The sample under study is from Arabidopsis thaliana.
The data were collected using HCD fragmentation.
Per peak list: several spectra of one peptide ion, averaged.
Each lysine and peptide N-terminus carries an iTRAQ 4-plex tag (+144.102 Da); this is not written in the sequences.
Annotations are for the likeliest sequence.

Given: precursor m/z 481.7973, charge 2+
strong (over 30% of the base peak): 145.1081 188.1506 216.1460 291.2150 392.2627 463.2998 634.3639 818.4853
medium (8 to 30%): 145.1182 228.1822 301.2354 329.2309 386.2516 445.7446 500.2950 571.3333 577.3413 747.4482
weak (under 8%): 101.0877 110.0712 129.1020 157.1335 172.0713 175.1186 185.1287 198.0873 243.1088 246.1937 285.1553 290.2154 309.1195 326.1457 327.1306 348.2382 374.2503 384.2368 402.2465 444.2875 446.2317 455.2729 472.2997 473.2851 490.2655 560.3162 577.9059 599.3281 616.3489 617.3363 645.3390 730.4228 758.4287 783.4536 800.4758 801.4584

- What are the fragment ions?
  291.2150,y(1) +K
392.2627,y(2) +T
463.2998,y(3) +A
577.3413,y(4) +N
634.3639,y(5) +G
747.4482,y(6) +I
216.1460,b(1) +A
329.2309,b(2) +I
386.2516,b(3) +G
500.2950,b(4) +N
571.3333,b(5) +A
374.2503,y(2)-H2O
560.3162,y(4)-NH3
616.3489,y(5)-H2O
617.3363,y(5)-NH3
730.4228,y(6)-NH3
188.1506,a(1)
301.2354,a(2)
472.2997,a(4)
473.2851,parent-NH3^2+
172.0713,int(GN)
243.1088,int(GNA)
285.1553,int(IGN)
145.1081,whole tag

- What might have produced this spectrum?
  AIGNATK
P(correct): 99%

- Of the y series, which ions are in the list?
  y1, y2, y3, y4, y5 and y6.

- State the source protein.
  Protein PLASTID TRANSCRIPTIONALLY ACTIVE 16, chloroplastic (PTAC16, Q9STF2), residues 165 to 171.